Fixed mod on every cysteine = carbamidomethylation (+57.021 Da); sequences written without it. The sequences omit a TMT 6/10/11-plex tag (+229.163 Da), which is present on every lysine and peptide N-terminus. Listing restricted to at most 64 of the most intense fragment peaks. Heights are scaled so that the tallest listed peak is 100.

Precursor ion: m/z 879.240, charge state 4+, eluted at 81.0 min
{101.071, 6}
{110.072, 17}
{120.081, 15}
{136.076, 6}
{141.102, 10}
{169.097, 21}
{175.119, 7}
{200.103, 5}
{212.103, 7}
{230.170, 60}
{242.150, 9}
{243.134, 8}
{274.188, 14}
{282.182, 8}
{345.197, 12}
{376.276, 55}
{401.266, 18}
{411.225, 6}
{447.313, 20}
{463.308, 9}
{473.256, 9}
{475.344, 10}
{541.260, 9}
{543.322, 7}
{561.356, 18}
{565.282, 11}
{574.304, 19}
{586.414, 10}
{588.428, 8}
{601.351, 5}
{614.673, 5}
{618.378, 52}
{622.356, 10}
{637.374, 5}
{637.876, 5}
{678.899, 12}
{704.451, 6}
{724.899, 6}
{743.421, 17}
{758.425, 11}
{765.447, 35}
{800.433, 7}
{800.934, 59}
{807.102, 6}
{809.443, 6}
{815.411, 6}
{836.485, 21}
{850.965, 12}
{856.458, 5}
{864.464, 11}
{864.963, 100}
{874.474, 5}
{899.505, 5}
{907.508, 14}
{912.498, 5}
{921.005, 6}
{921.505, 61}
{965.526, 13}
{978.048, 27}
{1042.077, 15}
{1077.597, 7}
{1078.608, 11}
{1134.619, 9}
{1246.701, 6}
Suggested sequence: DQTPGKGTLEDQIIQANPALEAFGNAK
Match confidence: 99%
Mods: only the fixed ones
Backbone bonds with an ion: 22 of 26
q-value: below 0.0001
From protein: Myosin-7 (Myh7, Q91Z83)
Taxon: Mus musculus
Neutral mass: 3512.931 Da
Order not fixed by the main ion series: P4-K6, G7-T8, P18-A19
Ions assigned: 376.276 [y1]; 447.313 [y2]; 561.356 [y3]; 618.378 [y4]; 765.447 [y5]; 836.485 [y6]; 965.526 [y7]; 1078.608 [y8]; 1246.701 [y10]; 345.197 [b1]; 473.256 [b2]; 574.304 [b3]; 543.322 [b6++]; 622.356 [b8++]; 678.899 [b9++]; 743.421 [b10++]; 800.934 [b11++]; 864.963 [b12++]; 921.505 [b13++]; 978.048 [b14++]; 1042.077 [b15++]; 1077.597 [b16++]; 1134.619 [b17++]; 601.351 [y4-NH3]; 856.458 [b12-NH3++]; 912.498 [b13-H2O++]; 141.102 [int. PA-CO]; 169.097 [int. PA]; 200.103 [int. QA]; 212.103 [int. NP]; 242.150 [int. QI]; 243.134 [int. LE]; 282.182 [int. PAL]; 411.225 [int. PALE]; 101.071 [Imm-Q]; 120.081 [Imm-F]; 230.170 [whole tag]

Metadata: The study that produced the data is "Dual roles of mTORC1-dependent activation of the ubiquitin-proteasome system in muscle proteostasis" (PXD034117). Source organism: Mus musculus. Recorded for this sample: material: skeletal muscle. The proteins had been digested by trypsin. Which instrument? Q Exactive HF.